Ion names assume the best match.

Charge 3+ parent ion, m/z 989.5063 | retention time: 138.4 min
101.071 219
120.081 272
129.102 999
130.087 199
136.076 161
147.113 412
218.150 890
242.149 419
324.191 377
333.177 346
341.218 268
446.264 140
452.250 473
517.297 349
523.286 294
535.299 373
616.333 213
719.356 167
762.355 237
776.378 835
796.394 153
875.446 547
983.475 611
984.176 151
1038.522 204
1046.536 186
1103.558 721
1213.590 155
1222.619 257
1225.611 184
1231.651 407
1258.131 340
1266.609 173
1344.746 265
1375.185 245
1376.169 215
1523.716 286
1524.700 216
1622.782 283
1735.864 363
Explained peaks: 147.113 y1 +K, 218.150 y2 +A, 333.177 y3 +D, 446.264 y4 +L, 517.297 y5 +A, 719.356 y7 +SD, 776.378 y8 +G, 875.446 y9 +V, 1103.558 y11 +DL, 1231.651 y12 +K, 616.333 y12 2+, 1344.746 y13 +L, 1222.619 y22 2+, 1258.131 y23 2+ +A, 324.191 b3 +(pyro)-QVL, 452.250 b4 +Q, 523.286 b5 +A, 983.475 b9, 1266.609 b11 +PW, 1523.716 b13 +QE, 762.355 b13 2+, 1622.782 b14 +V, 1735.864 b15 +L, 1046.536 b18 2+ +KDL, 1225.611 b22 2+, 1375.185 b25 2+ +ALD, 129.102 y1-H2O, 130.087 y1-NH3, 242.149 int(LQ), 341.218 int(VLQ), 101.071 Q immonium
ID: (pyro)-QVLQAGC(cam)SRPWQEVLKDLVGSDALDAK
Assignment confidence: secure
PTMs: cyclisation to pyroglutamate on the N-terminus and carbamidomethylation on C7; Mass error: +0.1 ppm; Bond coverage: 17 of 26; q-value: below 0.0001; Stretches of unproven order: Q1-L3, G6-R9, P10-W11, Q12-E13, D17-L18, S21-D22

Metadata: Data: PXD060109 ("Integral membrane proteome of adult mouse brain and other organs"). Sample: Mus musculus. Proteins were proteolysed with trypsin.